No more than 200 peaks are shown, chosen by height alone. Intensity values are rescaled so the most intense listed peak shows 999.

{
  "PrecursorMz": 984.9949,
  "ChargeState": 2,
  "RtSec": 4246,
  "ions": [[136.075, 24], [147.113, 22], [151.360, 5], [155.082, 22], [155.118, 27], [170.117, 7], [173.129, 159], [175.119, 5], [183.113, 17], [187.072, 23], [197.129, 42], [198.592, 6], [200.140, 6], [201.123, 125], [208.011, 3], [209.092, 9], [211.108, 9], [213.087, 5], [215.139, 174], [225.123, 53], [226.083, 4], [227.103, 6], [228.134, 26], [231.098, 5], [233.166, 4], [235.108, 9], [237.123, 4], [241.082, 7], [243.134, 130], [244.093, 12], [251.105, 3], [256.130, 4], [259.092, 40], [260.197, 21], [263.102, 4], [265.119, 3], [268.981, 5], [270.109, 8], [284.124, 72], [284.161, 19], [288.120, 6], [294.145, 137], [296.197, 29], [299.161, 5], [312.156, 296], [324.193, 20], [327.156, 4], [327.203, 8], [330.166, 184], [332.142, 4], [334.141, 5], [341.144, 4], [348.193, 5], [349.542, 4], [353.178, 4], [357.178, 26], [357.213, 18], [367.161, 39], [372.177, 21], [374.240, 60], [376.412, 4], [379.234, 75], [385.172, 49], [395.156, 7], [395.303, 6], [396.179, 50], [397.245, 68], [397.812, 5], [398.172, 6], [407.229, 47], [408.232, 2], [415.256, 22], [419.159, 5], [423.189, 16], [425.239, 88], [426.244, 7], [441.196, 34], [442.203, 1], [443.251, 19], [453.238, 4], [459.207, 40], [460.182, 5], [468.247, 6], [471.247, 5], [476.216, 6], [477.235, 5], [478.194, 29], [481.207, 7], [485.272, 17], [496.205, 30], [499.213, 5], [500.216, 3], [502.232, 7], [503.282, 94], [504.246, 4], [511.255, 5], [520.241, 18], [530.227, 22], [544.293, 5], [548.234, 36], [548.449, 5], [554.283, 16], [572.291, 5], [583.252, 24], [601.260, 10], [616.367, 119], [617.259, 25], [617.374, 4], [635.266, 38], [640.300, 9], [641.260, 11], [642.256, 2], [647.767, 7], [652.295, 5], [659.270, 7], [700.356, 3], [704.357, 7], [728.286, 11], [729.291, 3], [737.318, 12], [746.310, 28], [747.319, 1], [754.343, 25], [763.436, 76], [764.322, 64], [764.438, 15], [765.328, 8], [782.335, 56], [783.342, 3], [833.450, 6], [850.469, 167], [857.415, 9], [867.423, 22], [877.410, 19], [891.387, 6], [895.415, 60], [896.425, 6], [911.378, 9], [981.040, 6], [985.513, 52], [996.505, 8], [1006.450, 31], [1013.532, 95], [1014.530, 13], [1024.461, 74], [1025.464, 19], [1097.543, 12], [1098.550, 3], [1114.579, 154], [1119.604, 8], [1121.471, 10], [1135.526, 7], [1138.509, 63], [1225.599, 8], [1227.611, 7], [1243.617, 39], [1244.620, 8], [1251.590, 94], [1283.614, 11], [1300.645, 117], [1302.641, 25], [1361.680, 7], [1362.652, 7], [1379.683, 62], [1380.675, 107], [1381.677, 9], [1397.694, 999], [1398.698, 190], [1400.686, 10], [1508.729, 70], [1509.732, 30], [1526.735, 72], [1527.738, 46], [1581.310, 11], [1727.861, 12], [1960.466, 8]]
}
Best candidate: EISIEPGETYSFIENLK [99%]
PTMs: none | Molecular formula: C89H137N19O31 | Calculated mass: 1967.9728 Da | Precursor error: +1.2 ppm | Share of listed intensity explained: 70% | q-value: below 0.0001 | Order not fixed by the main ion series: E1-I2
Assigned peaks: 136.08 imm Y, 147.11 y1, 155.08 PG internal, 173.13 IS-CO internal, 183.11 IS-H2O internal, 187.07 GE internal, 200.14 NL-CO internal, 201.12 IS internal, 209.09 EP-H2O internal, 213.09 ET-H2O internal, 215.14 a2, 225.12 b2-H2O, 226.08 EN-H2O internal, 227.10 EP internal, 228.13 NL internal, 231.10 ET internal, 235.11 SF internal, 237.12 TY-CO internal, 243.13 b2, 244.09 EN internal, 251.11 YS internal, 260.20 y2, 265.12 TY internal, 270.11 GET-H2O internal, 284.12 EPG internal, 288.12 GET internal, 312.16 b3-H2O, 330.17 b3, 348.19 SFI internal, 357.18 IEN internal, 357.21 y3-NH3, 374.24 y3, 385.17 PGET internal, 398.17 YSF internal, 415.26 a4, 425.24 b4-H2O, 426.24 b4-H2O iso1, 443.25 b4, 477.24 SFIE internal, 485.27 y4-H2O, 503.28 y4, 504.25 FIEN internal, 511.26 YSFI internal, 548.23 PGETY internal, 554.28 b5-H2O, 572.29 b5, 616.37 y5, 617.37 y5 iso1, 635.27 PGETYS internal, 763.44 y6, 764.44 y6 iso1, 850.47 y7, 996.51 y8-NH3, 1013.53 y8, 1014.53 y8 iso1, 1097.54 y9-NH3, 1098.55 y9-NH3 iso1, 1114.58 y9, 1243.62 y10, 1244.62 y10 iso1, 1283.61 y11-NH3, 1300.65 y11, 1379.68 y12-H2O, 1380.68 y12-NH3, 1381.68 y12-NH3 iso1, 1397.69 y12, 1398.70 y12 iso1, 1508.73 y13-H2O, 1509.73 y13-H2O iso1, 1526.74 y13, 1527.74 y13 iso1

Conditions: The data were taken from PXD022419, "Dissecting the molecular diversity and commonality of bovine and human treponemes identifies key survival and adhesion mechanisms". Recorded for this sample: organism: Treponema phagedenis; material: cell pellet. For digestion, trypsin was used. Data were collected on Q Exactive.